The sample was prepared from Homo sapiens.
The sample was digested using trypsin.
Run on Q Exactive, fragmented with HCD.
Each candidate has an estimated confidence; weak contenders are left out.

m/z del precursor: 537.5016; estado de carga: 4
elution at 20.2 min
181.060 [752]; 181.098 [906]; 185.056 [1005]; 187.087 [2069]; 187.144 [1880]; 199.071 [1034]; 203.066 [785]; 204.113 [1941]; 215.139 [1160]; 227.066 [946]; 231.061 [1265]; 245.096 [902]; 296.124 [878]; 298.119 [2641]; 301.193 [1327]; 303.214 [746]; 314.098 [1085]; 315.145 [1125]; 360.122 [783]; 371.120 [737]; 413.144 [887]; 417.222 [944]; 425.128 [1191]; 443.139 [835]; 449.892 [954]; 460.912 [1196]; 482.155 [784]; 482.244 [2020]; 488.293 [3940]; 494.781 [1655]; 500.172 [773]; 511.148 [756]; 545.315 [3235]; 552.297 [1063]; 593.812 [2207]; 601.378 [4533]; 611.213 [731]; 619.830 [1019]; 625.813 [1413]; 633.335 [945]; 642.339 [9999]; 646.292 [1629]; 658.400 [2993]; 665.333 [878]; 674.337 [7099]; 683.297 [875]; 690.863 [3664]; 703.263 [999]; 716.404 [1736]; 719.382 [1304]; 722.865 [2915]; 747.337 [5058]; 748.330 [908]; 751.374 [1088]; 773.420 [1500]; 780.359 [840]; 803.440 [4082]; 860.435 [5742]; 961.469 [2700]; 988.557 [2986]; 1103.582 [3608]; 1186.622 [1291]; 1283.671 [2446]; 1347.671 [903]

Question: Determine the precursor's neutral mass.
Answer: 2145.977 Da. Working: subtract the proton mass 1.00728 from the m/z, then multiply by 4.

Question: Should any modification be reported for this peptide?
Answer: Modified: yes (oxidation on M9 and carbamidomethylation on K11).

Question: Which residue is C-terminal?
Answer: Arginine, R.

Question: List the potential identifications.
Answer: WQDDTGPPM(+15.99)DK(+57.02)SDLGQKR
Reliability: very likely

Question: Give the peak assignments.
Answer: y11-CH4SO²⁺ (642.339), y11²⁺ (674.337), y5 (601.378), y7 (803.440), y4 (488.293), y12-CH4SO²⁺ (690.863), y9 (1103.582), y8 (988.557), y12²⁺ (722.865), b2-NH3 (298.119), y11-CH4SO (1283.671), y10-CH4SO²⁺ (593.812), y12³⁺ (482.244), y6 (716.404), y8²⁺ (494.781), y10²⁺ (625.813), y5²⁺ (301.193), y10-CH4SO (1186.622), b2 (315.145), y13²⁺ (751.374), y9²⁺ (552.297), b6 (703.263), y11³⁺ (449.892), y11 (1347.671), b3-NH3 (413.144), y11-H2O²⁺ (665.333), PM(+15.99)D internal (360.122), y2 (303.214)

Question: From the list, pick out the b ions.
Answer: b2 and b6.

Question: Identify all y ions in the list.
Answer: y2, y4, y5, y6, y7, y8, y9, y10, y11, y12 and y13.

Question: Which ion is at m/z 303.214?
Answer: At m/z 303.214 the ion is y2, which denotes the last 2 residues (KR), charge 1+.

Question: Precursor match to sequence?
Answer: By calculation the m/z is 537.5010, which means an error of +1.1 ppm.